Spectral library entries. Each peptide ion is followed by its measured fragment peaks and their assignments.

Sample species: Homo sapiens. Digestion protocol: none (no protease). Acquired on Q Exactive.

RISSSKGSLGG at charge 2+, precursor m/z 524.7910
84.081: 15 (immonium K-NH3)
86.097: 23 (immonium L/I)
110.072: 1
112.088: 2 (immonium R-NH3)
129.102: 6
133.061: 3 (y2)
141.102: 3
145.061: 2
153.102: 2
155.118: 2
157.109: 2
171.113: 5
173.129: 6
183.150: 1
201.123: 5
225.171: 2
240.134: 5 (GSL-H2O internal)
246.145: 5 (y3)
258.145: 2 (GSL internal)
270.193: 2 (b2)
315.167: 2 (y4-H2O)
357.224: 2 (b3)
364.227: 1
389.859: 2
392.737: 2
444.257: 5 (b4)
478.272: 1 (b10-H2O²⁺)
487.275: 1 (b10²⁺)
496.278: 2
503.293: 3 (a5)
513.283: 3 (b5-H2O)
516.283: 2 (precursor-NH3²⁺)
518.295: 2 (y6)
530.306: 4
531.290: 15 (b5)
548.316: 26
641.375: 2 (b6-H2O)
642.361: 4 (b6-NH3)
659.385: 21 (b6)
681.365: 2
688.410: 2 (a7)
698.398: 20 (b7-H2O)
716.404: 19 (b7)
754.456: 4
767.420: 3
773.422: 2
775.447: 17 (a8)
779.387: 2 (y9)
785.429: 20 (b8-H2O)
803.437: 24 (b8)
852.490: 3
860.452: 2
870.516: 24
880.499: 4
888.522: 71 (a9)
898.510: 10 (b9-H2O)
909.520: 2
916.519: 8 (b9)
927.541: 5
937.520: 4
945.545: 7
1012.555: 3
1030.555: 10
1048.576: 100 (precursor)
Match confidence: confident, 99%

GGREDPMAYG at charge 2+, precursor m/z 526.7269
84.045: 3 (immonium E-H2O)
84.081: 2
86.097: 11
91.055: 3
102.056: 3 (immonium E)
104.053: 6 (immonium M)
110.072: 3
115.087: 4
116.071: 3
119.049: 3
120.081: 4
129.102: 3
130.050: 1
136.076: 100 (immonium Y)
148.061: 3
153.102: 2
173.093: 1
173.128: 3
177.102: 1
180.066: 1
181.097: 3
183.150: 2
201.105: 3 (PM-CO internal)
201.124: 1
207.113: 11 (AY-CO internal)
211.144: 3
215.140: 2
222.076: 7
229.100: 2 (PM internal)
235.106: 4 (AY internal)
239.102: 28 (y2)
271.151: 1 (b3)
277.122: 2
300.137: 1 (PMA internal)
306.640: 2 (b6²⁺)
372.162: 2 (b7²⁺)
400.196: 1 (b4)
407.679: 2 (b8²⁺)
443.237: 2
497.208: 3 (b5-H2O)
498.199: 1 (b5-NH3)
515.221: 52 (b5)
541.239: 4
553.238: 4
568.249: 1
586.256: 5
601.242: 1
612.275: 7 (b6)
624.277: 2
638.291: 1
667.321: 16
678.287: 1
683.307: 2
715.319: 17 (a7)
717.302: 3
730.311: 1
738.352: 6
742.333: 1
743.315: 27 (b7)
749.326: 1
775.336: 1
786.357: 50 (a8)
814.351: 56 (b8)
880.369: 1
Match confidence: confident, 98%

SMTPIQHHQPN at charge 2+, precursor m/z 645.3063
102.055: 21
110.072: 47 (immonium H)
115.087: 15
116.071: 9
127.087: 18
129.103: 100
133.061: 21 (y1)
134.045: 8
136.076: 9
143.082: 57
145.097: 11
156.077: 8
171.077: 26
171.113: 8
183.149: 18
187.071: 8
189.087: 31
191.085: 71 (a2)
193.108: 8
199.108: 13
201.135: 16
211.144: 9
213.087: 21 (y2-NH3)
219.080: 61 (b2)
221.103: 11
226.118: 10
226.155: 11
227.103: 8
230.114: 99 (y2)
240.134: 8
257.125: 9
260.124: 13
266.125: 23
309.156: 20
320.130: 14 (b3)
339.202: 13 (PIQ internal)
340.162: 9 (y3-H2O)
385.176: 15
403.183: 15 (QHH internal)
485.745: 19 (y8²⁺)
495.230: 12 (y4)
549.243: 11
585.327: 10
630.345: 10
632.292: 19 (y5)
714.349: 11
741.381: 90 (PIQHHQ internal)
743.331: 13 (y6-NH3)
760.357: 12 (y6)
795.384: 12 (b7)
811.402: 14
842.416: 23
868.420: 12
875.438: 10
899.398: 13
932.439: 9 (b8)
946.432: 9
953.457: 22 (y8-NH3)
970.487: 40 (y8)
1060.504: 9 (b9)
1160.580: 13
1225.630: 54
1272.726: 33
1289.751: 82
Match confidence: confident, 99%

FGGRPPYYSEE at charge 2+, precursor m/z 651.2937
102.055: 31 (immonium E)
104.053: 20
110.072: 28
112.087: 6 (immonium R-NH3)
115.087: 6
120.081: 90 (immonium F)
126.055: 11
129.103: 14
130.050: 19 (y1-H2O)
136.076: 63 (immonium Y)
148.060: 39 (y1)
155.082: 15
171.077: 10
173.092: 6
181.097: 8
183.149: 14
189.087: 27
199.071: 8
201.106: 11
211.144: 10
213.087: 9
217.082: 43
226.118: 7
229.100: 11
233.092: 7
235.119: 15
241.082: 27
259.092: 49 (y2-H2O)
292.140: 18
294.181: 9
324.174: 14
332.170: 6
336.155: 43
342.184: 40
364.135: 6 (y3)
390.230: 6
409.186: 8
418.219: 50 (b4)
526.249: 8
595.309: 11
623.304: 37
627.290: 37
747.397: 67 (a7)
764.349: 8
765.353: 15
775.389: 75 (b7)
791.383: 9
803.382: 6
860.405: 11
861.404: 16
884.368: 12 (y7)
910.457: 100 (a8)
938.454: 60 (b8)
958.451: 14
959.456: 92
965.480: 6
979.461: 8
997.489: 37 (a9)
1007.472: 44 (b9-H2O)
1025.487: 33 (b9)
1097.493: 8 (y9)
1126.530: 28 (a10)
1136.503: 7
1154.518: 40 (b10)
Match confidence: confident, 99%

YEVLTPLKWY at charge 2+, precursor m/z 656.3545
91.054: 3
102.055: 3 (immonium E)
119.049: 3
129.102: 46
130.065: 3
132.080: 2
136.075: 66 (immonium Y)
159.091: 15 (immonium W)
165.054: 5
171.112: 2 (TP-CO internal)
182.081: 6 (y1)
183.149: 12 (PL-CO internal)
185.164: 6 (VL-CO internal)
199.107: 4 (TP internal)
201.123: 2 (EV-CO internal)
202.086: 7
211.143: 17 (PL internal)
213.159: 7 (VL internal)
215.138: 4 (LT internal)
229.117: 3 (EV internal)
237.122: 2
242.185: 9 (LK internal)
247.107: 3
265.117: 65 (a2)
270.158: 2
293.112: 100 (b2)
294.180: 4 (LTP-H2O internal)
296.195: 2 (VLT-H2O internal)
298.153: 4
312.191: 9 (LTP internal)
314.206: 4 (VLT internal)
315.180: 3 (KW internal)
339.238: 40 (PLK internal)
349.138: 2
351.132: 17
368.159: 9 (y2)
376.149: 2
378.249: 2
392.180: 21 (b3)
394.159: 4
440.285: 14 (TPLK internal)
456.259: 4
496.254: 19 (y3)
497.323: 3
505.265: 2 (b4)
507.307: 4
525.317: 25 (PLKW internal)
535.358: 2
598.372: 2
608.354: 4
609.343: 4 (y4)
626.364: 10
706.389: 29 (y5)
721.438: 4
739.448: 6
789.426: 2 (y6-H2O)
807.437: 12 (y6)
820.506: 3
838.516: 4
902.513: 2 (y7-H2O)
920.514: 2 (y7)
1001.578: 2 (y8-H2O)
1019.591: 5 (y8)
1130.617: 2 (b9)
Match confidence: confident, 99%